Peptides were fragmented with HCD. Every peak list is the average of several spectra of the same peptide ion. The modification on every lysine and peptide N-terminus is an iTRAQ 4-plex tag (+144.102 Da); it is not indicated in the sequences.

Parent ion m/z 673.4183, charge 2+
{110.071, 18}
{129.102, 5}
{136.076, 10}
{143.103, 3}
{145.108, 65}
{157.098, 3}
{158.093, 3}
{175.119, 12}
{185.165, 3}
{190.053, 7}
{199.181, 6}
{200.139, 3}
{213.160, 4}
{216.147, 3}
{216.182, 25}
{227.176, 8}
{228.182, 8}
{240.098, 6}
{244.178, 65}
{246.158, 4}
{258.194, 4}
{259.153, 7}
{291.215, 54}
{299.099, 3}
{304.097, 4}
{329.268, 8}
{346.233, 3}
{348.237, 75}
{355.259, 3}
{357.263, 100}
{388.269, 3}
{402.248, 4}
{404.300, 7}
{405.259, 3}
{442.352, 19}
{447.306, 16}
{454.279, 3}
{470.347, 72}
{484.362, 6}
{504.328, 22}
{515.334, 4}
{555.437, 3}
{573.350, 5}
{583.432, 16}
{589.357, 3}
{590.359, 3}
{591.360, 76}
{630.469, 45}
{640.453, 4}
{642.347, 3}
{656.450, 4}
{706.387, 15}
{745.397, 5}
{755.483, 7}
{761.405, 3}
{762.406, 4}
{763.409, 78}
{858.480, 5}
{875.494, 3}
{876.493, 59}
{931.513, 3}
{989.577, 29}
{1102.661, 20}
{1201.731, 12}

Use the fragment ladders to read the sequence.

The precursor ion at m/z 673.4183 carries charge 2+, so its neutral mass is 1344.822 Da.

y-ion series, C-terminus onward, starting at 19.018 (water plus a proton):
y1 291.215: +272.197 = K(+144.10)
y2 348.237: +57.022 = G
y3 447.306: +99.069 = V
y4 504.328: +57.022 = G
y5 591.360: +87.032 = S
y6 706.387: +115.027 = D
y7 763.409: +57.022 = G
y8 876.493: +113.084 = L/I
y9 989.577: +113.084 = L/I
y10 1102.661: +113.084 = L/I
Subtract the last y ion from the whole peptide (MH+): 243.17 = V with the terminal +144.10

For the b series, read from the N-terminus and start from a proton (1.007):
b1 244.178: +243.171 = V with the terminal +144.10
b2 357.263: +113.085 = L/I
b3 470.347: +113.084 = L/I
b4 583.432: +113.085 = L/I
b5 640.453: +57.021 = G
b6 755.483: +115.030 = D

The peptide matched here is VIILGDSGVGK; its mass is calculated as 1344.822 Da. The mass differences alone cannot distinguish L from I.

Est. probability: 0.99
Fragment ions: 357.263 -> b2; 763.409 -> y7; 591.360 -> y5; 348.237 -> y2; 470.347 -> b3; 145.108 -> intact tag; 244.178 -> b1; 876.493 -> y8; 291.215 -> y1; 989.577 -> y9; 216.182 -> a1; 504.328 -> y4; 1102.661 -> y10; 442.352 -> a3; 583.432 -> b4; 447.306 -> y3; 706.387 -> y6; 227.176 -> int II; 329.268 -> a2; 755.483 -> b6; 199.181 -> int II-CO; 745.397 -> y7-H2O; 858.480 -> y8-H2O; 129.102 -> int GV-CO; 573.350 -> y5-H2O; 640.453 -> b5; 555.437 -> a4; 157.098 -> int GV